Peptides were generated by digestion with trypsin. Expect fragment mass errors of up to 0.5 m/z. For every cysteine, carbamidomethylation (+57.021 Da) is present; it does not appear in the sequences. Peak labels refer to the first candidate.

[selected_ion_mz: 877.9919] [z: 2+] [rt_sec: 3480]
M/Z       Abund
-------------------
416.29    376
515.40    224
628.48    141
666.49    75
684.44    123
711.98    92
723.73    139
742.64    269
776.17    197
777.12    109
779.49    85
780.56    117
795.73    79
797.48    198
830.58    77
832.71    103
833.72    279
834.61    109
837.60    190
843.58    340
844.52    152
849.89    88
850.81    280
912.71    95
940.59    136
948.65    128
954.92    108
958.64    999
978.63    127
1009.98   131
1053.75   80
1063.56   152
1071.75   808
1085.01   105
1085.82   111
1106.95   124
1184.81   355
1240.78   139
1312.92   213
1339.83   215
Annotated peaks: y3 (416.29); y4 (515.40); y5 (628.48); b6-H2O (666.49); b6 (684.44); y6 (742.64); y13-H2O²⁺ (776.17); b7-H2O (779.49); b7-NH3 (780.56); b7 (797.48); y7 (843.58); y7 M+1 (844.52); b8 (912.71); y8-H2O (940.59); y8 (958.64); y9-H2O (1053.75); y9 (1071.75); y10 (1184.81); b11 (1240.78); y11 (1312.92); b12 (1339.83)
Likeliest peptide: VSQQQLLDTNLVLQR
Certainty: 99%
Mods: none | Precursor error: +0.3 ppm | Bonds covered: 9 of 14 | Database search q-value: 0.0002 | Measured neutral mass: 1753.969 Da | Stretches of unproven order: V1-Q4, L13-R15